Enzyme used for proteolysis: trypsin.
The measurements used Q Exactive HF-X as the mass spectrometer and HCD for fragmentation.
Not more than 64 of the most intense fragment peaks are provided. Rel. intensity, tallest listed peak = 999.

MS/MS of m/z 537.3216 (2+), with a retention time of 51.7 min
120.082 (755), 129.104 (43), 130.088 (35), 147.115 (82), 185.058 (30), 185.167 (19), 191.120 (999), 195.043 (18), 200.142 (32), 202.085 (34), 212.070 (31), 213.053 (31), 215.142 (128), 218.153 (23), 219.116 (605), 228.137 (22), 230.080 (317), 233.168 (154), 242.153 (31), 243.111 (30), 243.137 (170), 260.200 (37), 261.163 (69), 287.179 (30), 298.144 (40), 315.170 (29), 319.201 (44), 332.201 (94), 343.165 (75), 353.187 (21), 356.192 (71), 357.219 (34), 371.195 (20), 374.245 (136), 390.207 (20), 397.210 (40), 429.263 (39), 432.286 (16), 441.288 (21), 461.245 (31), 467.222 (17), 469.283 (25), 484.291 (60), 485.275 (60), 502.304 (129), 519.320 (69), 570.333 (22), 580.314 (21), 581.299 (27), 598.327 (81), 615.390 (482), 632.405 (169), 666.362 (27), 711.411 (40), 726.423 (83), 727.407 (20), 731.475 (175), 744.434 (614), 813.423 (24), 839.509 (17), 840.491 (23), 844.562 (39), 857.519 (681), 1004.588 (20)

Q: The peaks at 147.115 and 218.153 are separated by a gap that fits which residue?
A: They sit 71.038 apart, and that matches alanine (A) (residue mass 71.037).

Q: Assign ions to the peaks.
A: 230.080 = b2 | 731.475 = y7 | 632.405 = y6 | 147.115 = y1 | 343.165 = b3 | 519.320 = y5 | 319.201 = y3 | 129.104 = y1-H2O | 844.562 = y8 | 130.088 = y1-NH3 | 202.085 = a2 | 200.142 = y2-H2O | 213.053 = b2-NH3 | 212.070 = b2-H2O | 315.170 = a3 | 218.153 = y2 | 432.286 = y4

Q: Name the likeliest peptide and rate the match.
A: DNIVLSLTAK
Conf.: 0.99
Probably mixed in: AFLELQNIK (2+), giving 219.116 = b2 | 260.200 = y2 | 332.201 = b3 | 374.245 = y3 | 461.245 = b4 | 502.304 = y4 | 615.390 = y5 | 744.434 = y6 | 857.519 = y7 | 1004.588 = y8